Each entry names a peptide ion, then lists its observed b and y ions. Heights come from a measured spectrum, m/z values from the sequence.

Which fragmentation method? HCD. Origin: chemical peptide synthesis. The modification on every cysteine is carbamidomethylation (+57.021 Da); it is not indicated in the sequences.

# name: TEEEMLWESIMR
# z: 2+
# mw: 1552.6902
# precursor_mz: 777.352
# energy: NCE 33
peak, mz, Rel. Int., Ion
1, 175.119, 21, y1
2, 231.098, 65, b2
3, 306.159, 12, y2
4, 360.140, 26, b3
5, 419.243, 5, y3
6, 489.183, 20, b4
7, 506.276, 31, y4
8, 620.223, 4, b5
9, 635.318, 46, y5
10, 821.397, 100, y6
11, 934.482, 62, y7
12, 1065.522, 39, y8
13, 1194.565, 24, y9
14, 1323.607, 31, y10

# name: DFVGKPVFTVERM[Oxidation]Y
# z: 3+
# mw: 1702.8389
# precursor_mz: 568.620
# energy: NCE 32
peak, mz, Rel. Int., Ion
1, 182.081, 8, y1
2, 263.103, 100, b2
3, 329.117, 4, y2
4, 357.168, 7, y5²⁺
5, 362.171, 13, b3
6, 407.692, 4, y6²⁺
7, 419.193, 3, b4
8, 485.218, 20, y3
9, 547.287, 14, b5
10, 579.287, 42, y9²⁺
11, 614.260, 77, y4
12, 643.334, 12, y10²⁺
13, 644.340, 5, b6
14, 671.845, 29, y11²⁺
15, 688.372, 2, b12²⁺
16, 713.329, 56, y5
17, 721.379, 43, y12²⁺
18, 743.409, 21, b7
19, 761.890, 1, b13²⁺
20, 814.376, 54, y6
21, 890.477, 10, b8
22, 961.445, 39, y7
23, 991.525, 8, b9
24, 1060.513, 9, y8
25, 1157.566, 66, y9

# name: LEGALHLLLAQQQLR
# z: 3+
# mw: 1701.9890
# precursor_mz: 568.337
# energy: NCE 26
peak, mz, Rel. Int., Ion
1, 175.119, 5, y1
2, 243.134, 30, b2
3, 272.664, 1, y4²⁺
4, 288.203, 4, y2
5, 300.155, 2, b3
6, 311.171, 2, b6²⁺
7, 336.693, 3, y5²⁺
8, 367.713, 6, b7²⁺
9, 371.193, 1, b4
10, 372.212, 1, y6²⁺
11, 416.262, 8, y3
12, 424.255, 4, b8²⁺
13, 428.754, 3, y7²⁺
14, 480.797, 3, b9²⁺
15, 516.316, 2, b10²⁺
16, 544.320, 18, y4
17, 580.345, 1, b11²⁺
18, 610.367, 9, y10²⁺
19, 621.336, 5, b6
20, 644.375, 1, b12²⁺
21, 666.909, 2, y11²⁺
22, 672.379, 19, y5
23, 702.428, 1, y12²⁺
24, 708.404, 1, b13²⁺
25, 730.938, 100, y13²⁺
26, 734.420, 8, b7
27, 743.416, 26, y6
28, 795.460, 38, y14²⁺
29, 847.504, 14, b8
30, 856.500, 19, y7
31, 960.588, 6, b9
32, 969.584, 14, y8
33, 1031.625, 5, b10
34, 1082.668, 7, y9
35, 1159.683, 1, b11
36, 1219.727, 2, y10

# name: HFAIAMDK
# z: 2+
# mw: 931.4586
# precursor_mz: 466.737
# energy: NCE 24
peak, mz, Rel. Int., Ion
1, 147.113, 32, y1
2, 262.140, 31, y2
3, 285.135, 80, b2
4, 356.172, 12, b3
5, 393.180, 12, y3
6, 464.217, 18, y4
7, 469.256, 18, b4
8, 540.293, 26, b5
9, 577.301, 13, y5
10, 648.339, 100, y6
11, 671.333, 18, b6
12, 786.360, 29, b7
13, 795.407, 86, y7

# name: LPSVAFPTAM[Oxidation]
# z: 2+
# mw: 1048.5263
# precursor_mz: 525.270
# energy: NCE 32
peak, mz, Rel. Int., Ion
1, 166.053, 100, y1
2, 211.144, 5, b2
3, 237.090, 38, y2
4, 298.176, 5, b3
5, 338.138, 4, y3
6, 397.245, 4, b4
7, 435.191, 26, y4
8, 468.282, 9, b5
9, 615.350, 14, b6

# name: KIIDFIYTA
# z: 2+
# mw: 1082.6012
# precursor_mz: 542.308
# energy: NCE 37
peak, mz, Rel. Int., Ion
1, 191.103, 100, y2
2, 242.186, 5, b2
3, 354.166, 4, y3
4, 355.270, 14, b3
5, 470.297, 19, b4
6, 617.366, 49, b5
7, 730.450, 63, b6
8, 893.513, 19, b7

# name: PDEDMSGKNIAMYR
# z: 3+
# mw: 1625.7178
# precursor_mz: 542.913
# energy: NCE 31
peak, mz, Rel. Int., Ion
1, 175.119, 24, y1
2, 213.087, 29, b2
3, 338.182, 5, y2
4, 342.130, 6, b3
5, 457.157, 17, b4
6, 469.223, 29, y3
7, 487.698, 15, b9²⁺
8, 520.271, 19, y9²⁺
9, 540.260, 100, y4
10, 585.792, 30, y10²⁺
11, 588.197, 7, b5
12, 643.305, 26, y11²⁺
13, 653.344, 48, y5
14, 675.229, 4, b6
15, 707.826, 37, y12²⁺
16, 765.340, 90, y13²⁺
17, 767.387, 73, y6
18, 860.345, 17, b8
19, 952.503, 14, y8
20, 1039.535, 14, y9

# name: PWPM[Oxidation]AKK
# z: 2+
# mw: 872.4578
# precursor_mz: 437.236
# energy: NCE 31
peak, mz, Rel. Int., Ion
1, 147.113, 86, y1
2, 275.208, 8, y2
3, 284.139, 45, b2
4, 295.670, 3, y5²⁺
5, 346.245, 10, y3
6, 388.710, 2, y6²⁺
7, 493.280, 4, y4
8, 590.333, 100, y5
9, 599.265, 3, b5
10, 776.412, 10, y6

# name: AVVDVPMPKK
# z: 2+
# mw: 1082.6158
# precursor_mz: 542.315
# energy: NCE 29
peak, mz, Rel. Int., Ion
1, 147.113, 8, y1
2, 171.113, 72, b2
3, 270.181, 11, b3
4, 275.208, 1, y2
5, 300.681, 3, y5²⁺
6, 350.215, 4, y6²⁺
7, 372.261, 44, y3
8, 385.208, 36, b4
9, 457.262, 36, y8²⁺
10, 484.277, 7, b5
11, 503.301, 4, y4
12, 506.797, 6, y9²⁺
13, 581.329, 1, b6
14, 600.354, 100, y5
15, 699.422, 33, y6
16, 814.449, 68, y7
17, 913.518, 90, y8

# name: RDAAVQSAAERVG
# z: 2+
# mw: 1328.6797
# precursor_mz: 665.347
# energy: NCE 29
peak, mz, Rel. Int., Ion
1, 175.108, 6, y2
2, 272.135, 34, b2
3, 331.209, 34, y3
4, 343.172, 5, b3
5, 400.206, 9, b8²⁺
6, 414.210, 8, b4
7, 435.725, 6, b9²⁺
8, 513.278, 11, b5
9, 578.297, 100, b11²⁺
10, 627.831, 31, b12²⁺
11, 641.337, 14, b6
12, 689.358, 9, y7
13, 728.369, 8, b7
14, 799.406, 20, b8
15, 817.416, 8, y8
16, 870.443, 13, b9
17, 987.522, 12, y10
18, 999.485, 30, b10
19, 1058.559, 42, y11
20, 1173.586, 21, y12

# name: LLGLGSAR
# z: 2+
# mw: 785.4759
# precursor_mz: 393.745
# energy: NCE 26
peak, mz, Rel. Int., Ion
1, 175.119, 2, y1
2, 227.175, 12, b2
3, 246.156, 1, y2
4, 252.150, 1, y5²⁺
5, 280.661, 1, y6²⁺
6, 284.197, 7, b3
7, 333.188, 1, y3
8, 337.203, 1, y7²⁺
9, 390.210, 16, y4
10, 397.281, 1, b4
11, 503.294, 6, y5
12, 560.315, 100, y6
13, 673.399, 14, y7

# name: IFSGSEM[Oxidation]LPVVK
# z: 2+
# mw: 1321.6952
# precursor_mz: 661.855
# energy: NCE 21
peak, mz, Rel. Int., Ion
1, 147.113, 23, y1
2, 246.181, 9, y2
3, 261.160, 79, b2
4, 348.192, 22, b3
5, 442.302, 35, y4
6, 492.245, 4, b5
7, 531.779, 40, y10²⁺
8, 605.313, 36, y11²⁺
9, 702.422, 6, y6
10, 831.464, 7, y7
11, 881.407, 14, b8
12, 918.496, 9, y8
13, 975.518, 26, y9
14, 1062.550, 100, y10
15, 1176.597, 9, b11

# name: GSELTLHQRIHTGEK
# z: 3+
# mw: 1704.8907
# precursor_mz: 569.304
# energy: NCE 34
peak, mz, Rel. Int., Ion
1, 145.061, 20, b2
2, 147.113, 31, y1
3, 274.103, 16, b3
4, 276.155, 3, y2
5, 286.145, 2, y5²⁺
6, 333.177, 13, y3
7, 387.187, 4, b4
8, 420.738, 4, y7²⁺
9, 434.225, 24, y4
10, 484.767, 15, y8²⁺
11, 553.297, 52, y9²⁺
12, 571.283, 11, y5
13, 601.319, 5, b6
14, 609.839, 36, y10²⁺
15, 636.844, 3, b11²⁺
16, 660.363, 100, y11²⁺
17, 684.367, 3, y6
18, 715.879, 2, b13²⁺
19, 716.905, 75, y12²⁺
20, 780.400, 5, b14²⁺
21, 781.426, 35, y13²⁺
22, 840.469, 6, y7
23, 968.527, 12, y8
24, 1105.586, 5, y9

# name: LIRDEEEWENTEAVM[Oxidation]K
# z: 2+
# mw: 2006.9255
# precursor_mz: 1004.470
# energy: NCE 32
peak, mz, Rel. Int., Ion
1, 147.113, 25, y1
2, 227.175, 4, b2
3, 294.148, 100, y2
4, 383.277, 11, b3
5, 393.217, 34, y3
6, 464.254, 32, y4
7, 498.303, 12, b4
8, 536.259, 5, b8²⁺
9, 593.296, 8, y5
10, 600.780, 9, b9²⁺
11, 627.346, 11, b5
12, 657.802, 13, b10²⁺
13, 694.344, 13, y6
14, 708.326, 31, b11²⁺
15, 755.822, 2, y12²⁺
16, 756.389, 22, b6
17, 772.847, 18, b12²⁺
18, 808.365, 32, b13²⁺
19, 808.387, 32, y7
20, 885.431, 47, b7
21, 891.386, 4, y14²⁺
22, 937.430, 7, y8
23, 1071.510, 42, b8
24, 1123.509, 8, y9
25, 1200.553, 57, b9
26, 1252.551, 5, y10
27, 1314.596, 33, b10
28, 1381.594, 2, y11
29, 1415.644, 14, b11
30, 1544.686, 52, b12
31, 1615.724, 51, b13
32, 1714.792, 49, b14
33, 1861.827, 3, b15